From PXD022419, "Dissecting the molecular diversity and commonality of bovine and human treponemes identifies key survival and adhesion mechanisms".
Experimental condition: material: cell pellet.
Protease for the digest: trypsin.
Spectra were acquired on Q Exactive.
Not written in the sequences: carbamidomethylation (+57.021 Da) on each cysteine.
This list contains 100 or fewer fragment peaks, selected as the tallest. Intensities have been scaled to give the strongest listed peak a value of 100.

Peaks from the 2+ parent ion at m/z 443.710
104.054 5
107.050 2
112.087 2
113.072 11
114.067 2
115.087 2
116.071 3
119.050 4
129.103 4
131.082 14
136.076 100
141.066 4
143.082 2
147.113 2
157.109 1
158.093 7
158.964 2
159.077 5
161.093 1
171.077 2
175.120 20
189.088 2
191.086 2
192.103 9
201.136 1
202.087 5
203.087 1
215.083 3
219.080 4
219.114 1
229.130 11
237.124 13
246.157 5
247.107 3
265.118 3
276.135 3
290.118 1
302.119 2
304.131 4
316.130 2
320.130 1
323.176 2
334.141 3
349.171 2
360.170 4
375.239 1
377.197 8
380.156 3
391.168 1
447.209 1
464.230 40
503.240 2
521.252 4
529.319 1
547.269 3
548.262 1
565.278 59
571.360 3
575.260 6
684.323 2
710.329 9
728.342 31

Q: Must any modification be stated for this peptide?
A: Nope.

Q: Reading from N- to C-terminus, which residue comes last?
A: Arginine, R.

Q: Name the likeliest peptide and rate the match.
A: GTYTSMAR
Est. probability: 99%

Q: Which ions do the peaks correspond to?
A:
m/z 104.05: Imm-M
m/z 112.09: Imm-R-NH3
m/z 131.08: a(2)
m/z 136.08: Imm-Y
m/z 141.07: b(2)-H2O
m/z 157.11: y(1)-H2O
m/z 158.09: y(1)-NH3
m/z 159.08: b(2)
m/z 161.09: internal TS-CO
m/z 171.08: internal TS-H2O
m/z 175.12: y(1)
m/z 189.09: internal TS
m/z 191.09: internal SM-CO
m/z 203.09: internal MA
m/z 219.08: internal SM
m/z 229.13: y(2)-NH3
m/z 237.12: internal TY-CO
m/z 246.16: y(2)
m/z 247.11: internal TY-H2O
m/z 265.12: internal TY
m/z 290.12: internal SMA
m/z 302.12: internal TSM-H2O
m/z 304.13: b(3)-H2O
m/z 320.13: internal TSM
m/z 360.17: y(3)-NH3
m/z 377.20: y(3)
m/z 391.17: internal TSMA
m/z 464.23: y(4)
m/z 547.27: y(5)-H2O
m/z 565.28: y(5)
m/z 710.33: y(6)-H2O
m/z 728.34: y(6)